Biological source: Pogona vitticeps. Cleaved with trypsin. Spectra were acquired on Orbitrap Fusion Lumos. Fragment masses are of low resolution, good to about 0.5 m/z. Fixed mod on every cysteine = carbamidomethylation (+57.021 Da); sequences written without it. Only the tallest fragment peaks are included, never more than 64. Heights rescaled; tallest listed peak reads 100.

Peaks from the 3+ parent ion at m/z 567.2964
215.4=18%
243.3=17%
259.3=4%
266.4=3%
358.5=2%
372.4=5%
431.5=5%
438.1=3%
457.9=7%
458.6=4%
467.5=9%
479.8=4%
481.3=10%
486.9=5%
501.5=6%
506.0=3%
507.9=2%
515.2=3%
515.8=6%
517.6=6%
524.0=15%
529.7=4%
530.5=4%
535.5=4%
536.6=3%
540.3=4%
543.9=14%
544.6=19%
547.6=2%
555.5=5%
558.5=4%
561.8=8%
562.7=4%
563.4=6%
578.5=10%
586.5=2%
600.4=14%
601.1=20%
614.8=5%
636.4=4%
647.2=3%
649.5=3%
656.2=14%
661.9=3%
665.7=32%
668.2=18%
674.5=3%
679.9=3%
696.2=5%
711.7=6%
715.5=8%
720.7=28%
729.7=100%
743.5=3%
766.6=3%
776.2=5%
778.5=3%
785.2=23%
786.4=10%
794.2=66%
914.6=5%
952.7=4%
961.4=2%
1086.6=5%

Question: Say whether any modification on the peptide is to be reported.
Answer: No modifications to list.

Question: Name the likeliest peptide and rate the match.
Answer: IEEELGDKAHFAGRK (99%)

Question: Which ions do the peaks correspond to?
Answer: 729.7 is y13 2+, 794.2 is y14 2+, 720.7 is y13-H2O 2+, 785.2 is y14-H2O 2+, 243.3 is b2, 524.0 is y14-H2O 3+ or y14-NH3 3+, 656.2 is y12-H2O 2+ or y12-NH3 2+, 543.9 is y10 2+, 600.4 is y11 2+, 578.5 is y5, 715.5 is y6, 501.5 is b4, 1086.6 is y10, 372.4 is b3, 431.5 is y4

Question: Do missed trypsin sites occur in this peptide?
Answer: After K8 and R14; 2 in total.